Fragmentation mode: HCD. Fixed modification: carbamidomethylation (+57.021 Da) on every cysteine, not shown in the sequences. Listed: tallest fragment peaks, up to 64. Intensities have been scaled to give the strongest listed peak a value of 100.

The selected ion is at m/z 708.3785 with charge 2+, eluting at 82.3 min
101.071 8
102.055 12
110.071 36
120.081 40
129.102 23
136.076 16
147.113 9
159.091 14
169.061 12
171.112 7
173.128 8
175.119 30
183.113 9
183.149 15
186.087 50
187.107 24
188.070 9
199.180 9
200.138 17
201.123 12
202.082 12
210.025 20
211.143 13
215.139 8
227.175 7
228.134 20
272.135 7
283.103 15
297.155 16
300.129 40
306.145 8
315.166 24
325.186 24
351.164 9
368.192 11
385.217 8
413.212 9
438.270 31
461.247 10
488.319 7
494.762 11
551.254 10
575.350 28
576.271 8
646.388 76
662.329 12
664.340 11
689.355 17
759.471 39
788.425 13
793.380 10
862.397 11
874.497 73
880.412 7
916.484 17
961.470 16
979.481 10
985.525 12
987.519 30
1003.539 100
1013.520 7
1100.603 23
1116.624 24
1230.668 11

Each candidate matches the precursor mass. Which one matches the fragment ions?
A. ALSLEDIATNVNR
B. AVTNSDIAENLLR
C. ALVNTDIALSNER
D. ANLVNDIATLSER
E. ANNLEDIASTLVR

Answer: E

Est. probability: 99%
Fragment annotation: 102.055 (imm. E), 169.061 (b2-NH3), 175.119 (y1), 186.087 (b2), 200.138 (NL-CO internal), 215.139 (TL internal), 228.134 (NL internal), 272.135 (a3), 283.103 (b3-NH3), 300.129 (b3), 385.217 (a4), 413.212 (b4), 488.319 (y4), 575.350 (y5), 646.388 (y6), 664.340 (y12-NH3 2+), 759.471 (y7), 874.497 (y8), 985.525 (y9-H2O), 1003.539 (y9), 1116.624 (y10), 1230.668 (y11)